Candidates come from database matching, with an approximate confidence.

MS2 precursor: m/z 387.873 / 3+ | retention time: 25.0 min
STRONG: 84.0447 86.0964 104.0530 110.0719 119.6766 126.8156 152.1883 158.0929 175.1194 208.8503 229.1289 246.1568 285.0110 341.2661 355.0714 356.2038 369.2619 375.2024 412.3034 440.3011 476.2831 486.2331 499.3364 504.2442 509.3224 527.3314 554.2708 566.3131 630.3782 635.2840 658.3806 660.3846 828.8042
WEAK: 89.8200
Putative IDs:
#1 RLVASMEEAR, near certain, 99%
Modifications: none
Elemental formula: C47H84N16O16S
Explained intensity: 66%
Taxon: Homo sapiens
Neutral mass: 1160.597 Da
Order not shown by the fragments: R1-V3
Peak annotations: {"84.04": "imm. E-H2O", "86.10": "imm. L/I", "104.05": "imm. M", "158.09": "y1-NH3", "175.12": "y1", "229.13": "y2-NH3", "246.16": "y2", "341.27": "a3", "369.26": "b3", "375.20": "y3", "412.30": "a4", "440.30": "b4", "486.23": "y4-H2O", "499.34": "a5", "504.24": "y4", "509.32": "b5-H2O", "527.33": "b5", "635.28": "y5"}

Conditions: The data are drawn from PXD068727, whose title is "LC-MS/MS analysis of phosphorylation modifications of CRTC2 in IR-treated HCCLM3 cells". Taxonomy: Homo sapiens. Sample conditions: strain: HCCLM3; material: cells; treatment: ionizing irradiation; extract: CRTC2 pull-down, tryptic digest. Cleaved with trypsin. Acquisition details: instrument Orbitrap Eclipse, fragmentation HCD.